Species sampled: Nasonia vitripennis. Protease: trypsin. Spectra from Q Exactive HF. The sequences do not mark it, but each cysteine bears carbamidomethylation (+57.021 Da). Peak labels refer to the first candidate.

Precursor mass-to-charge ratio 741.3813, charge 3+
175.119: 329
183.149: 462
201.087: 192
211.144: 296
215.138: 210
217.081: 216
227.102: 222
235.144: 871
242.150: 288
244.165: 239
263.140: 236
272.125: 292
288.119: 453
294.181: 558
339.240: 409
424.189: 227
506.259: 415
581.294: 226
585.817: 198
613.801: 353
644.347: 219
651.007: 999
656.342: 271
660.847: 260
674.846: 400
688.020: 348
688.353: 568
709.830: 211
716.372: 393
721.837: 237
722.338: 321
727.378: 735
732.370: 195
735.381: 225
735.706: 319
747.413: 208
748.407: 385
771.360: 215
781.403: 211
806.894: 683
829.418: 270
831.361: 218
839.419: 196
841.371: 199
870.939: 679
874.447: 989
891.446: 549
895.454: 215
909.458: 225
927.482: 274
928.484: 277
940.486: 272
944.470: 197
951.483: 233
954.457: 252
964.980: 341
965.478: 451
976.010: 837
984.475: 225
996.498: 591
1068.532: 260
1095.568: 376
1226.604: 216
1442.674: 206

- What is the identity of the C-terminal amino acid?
  Lysine, written K.

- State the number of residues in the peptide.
  Length: 21 residues.

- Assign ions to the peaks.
  651.007 (y18+++), 874.447 (y7), 976.010 (y18++), 727.378 (y6), 806.894 (y15++), 870.939 (y16++), 294.181 (y2), 891.446 (b18++), 288.119 (int EGT), 965.478 (b19++ iso1), 506.259 (y8++), 339.240 (int PLK), 674.846 (b14++), 613.801 (y11++), 964.980 (b19++), 722.338 (y13++ iso1), 735.706 (precursor-NH3+++), 272.125 (b3), 927.482 (y17++), 656.342 (y5), 1068.532 (y9), 721.837 (y13++), 735.381 (precursor-H2O+++), 1226.604 (y11), 1442.674 (y13)

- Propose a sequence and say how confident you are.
  1. AAEPLKAVSEGTGHFATNFFK (confident, 99%)